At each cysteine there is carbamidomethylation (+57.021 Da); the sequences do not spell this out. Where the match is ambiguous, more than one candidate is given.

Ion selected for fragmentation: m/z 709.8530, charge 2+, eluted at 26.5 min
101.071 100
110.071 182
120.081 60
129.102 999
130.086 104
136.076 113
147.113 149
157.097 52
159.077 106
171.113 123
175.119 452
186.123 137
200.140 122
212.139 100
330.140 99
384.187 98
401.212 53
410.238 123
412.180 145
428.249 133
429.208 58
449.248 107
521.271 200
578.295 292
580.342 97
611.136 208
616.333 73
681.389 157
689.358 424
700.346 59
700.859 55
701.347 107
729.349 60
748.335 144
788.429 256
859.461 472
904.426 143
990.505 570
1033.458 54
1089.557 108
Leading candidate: GTGNVMAVGEEAKR, probability 99%
Monoisotopic mass: 1417.6984 Da; Mass error: -4.9 ppm
Fragment ions: 175.12 = y(1) +R, 689.36 = y(6), 788.43 = y(7) +V, 859.46 = y(8) +A, 990.51 = y(9) +M, 1089.56 = y(10) +V, 159.08 = b(2) +GT, 330.14 = b(4) +GN, 429.21 = b(5) +V, 412.18 = b(5)-NH3, 401.21 = a(5), 700.86 = precursor-H2O(2+), 701.35 = precursor-NH3(2+), 129.10 = internal-VG-CO, 157.10 = internal-VG, 171.11 = internal-AV, 200.14 = internal-AK

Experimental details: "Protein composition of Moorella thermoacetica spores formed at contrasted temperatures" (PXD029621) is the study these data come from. The origin of the sample is Moorella thermoacetica ATCC 39073. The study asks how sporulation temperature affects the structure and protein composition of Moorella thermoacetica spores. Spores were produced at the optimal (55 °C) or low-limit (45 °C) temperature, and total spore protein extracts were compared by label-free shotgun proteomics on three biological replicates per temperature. Recorded for this sample: strain: ATCC 39073; material: spores; treatment: sporulation at 55 °C; medium: meat liver agar; extract: total spore protein extract. For digestion, trypsin was used. Tandem mass spectra were obtained on Exactive Plus by means of HCD fragmentation.